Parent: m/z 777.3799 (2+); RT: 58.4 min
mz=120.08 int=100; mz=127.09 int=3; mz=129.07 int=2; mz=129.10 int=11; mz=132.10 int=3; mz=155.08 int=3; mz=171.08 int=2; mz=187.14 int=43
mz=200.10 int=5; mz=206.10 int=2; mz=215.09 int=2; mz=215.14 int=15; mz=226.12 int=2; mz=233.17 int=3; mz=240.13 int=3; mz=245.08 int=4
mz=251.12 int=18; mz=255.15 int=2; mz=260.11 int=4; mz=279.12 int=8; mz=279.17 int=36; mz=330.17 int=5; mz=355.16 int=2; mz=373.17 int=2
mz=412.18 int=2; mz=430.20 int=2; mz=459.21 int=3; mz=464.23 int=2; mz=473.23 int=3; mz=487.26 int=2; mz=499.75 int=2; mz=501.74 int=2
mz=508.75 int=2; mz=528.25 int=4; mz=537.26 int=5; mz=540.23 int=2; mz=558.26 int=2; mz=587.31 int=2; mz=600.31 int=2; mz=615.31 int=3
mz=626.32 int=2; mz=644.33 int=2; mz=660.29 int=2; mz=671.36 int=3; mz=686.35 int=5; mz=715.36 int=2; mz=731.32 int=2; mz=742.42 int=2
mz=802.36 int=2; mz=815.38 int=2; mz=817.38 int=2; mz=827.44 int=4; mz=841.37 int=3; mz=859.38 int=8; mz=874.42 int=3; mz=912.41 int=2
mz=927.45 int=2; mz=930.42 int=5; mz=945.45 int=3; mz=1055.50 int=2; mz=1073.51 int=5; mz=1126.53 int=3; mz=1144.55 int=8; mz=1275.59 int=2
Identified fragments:
y1 +L: 132.10
y2 +F: 279.17
b2 +TI: 215.14
b3 +D: 330.17
b4 +E: 459.21
b5 +K: 587.31
b6 +G: 644.33
b8 +TE: 874.42
b9 +A: 945.45
b9++: 473.23
b10++ +A: 508.75
b11 +G: 1073.51
b11++: 537.26
b12 +A: 1144.55
b13 +M: 1275.59
b6-H2O: 626.32
b9-H2O: 927.45
b9-H2O++: 464.23
b10-H2O++: 499.75
b11-H2O: 1055.50
b11-H2O++: 528.25
b12-H2O: 1126.53
a2: 187.14
int AG: 129.07
int AAG: 200.10
int DE: 245.08
int GAM: 260.11
int DEK-H2O: 355.16
int DEK: 373.17
int DEKG: 430.20
imm F: 120.08
Best match: TIDEKGTEAAGAMFL (99%)
Modifications: none
Chemical formula: C67H108N16O24S
Calculated mass: 1552.7443 Da
Explained intensity: 71%
Bonds covered: 12 of 14
Organism: Homo sapiens
Precursor neutral mass: 1552.745 Da
Order not shown by the fragments: T1-I2, T7-E8

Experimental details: The analysed material came from Homo sapiens. Sample details: material: urine; method: CE-MS/MS, Orbitrap Velos, positive mode, HCD. The peptides were not produced by a protease digestion step.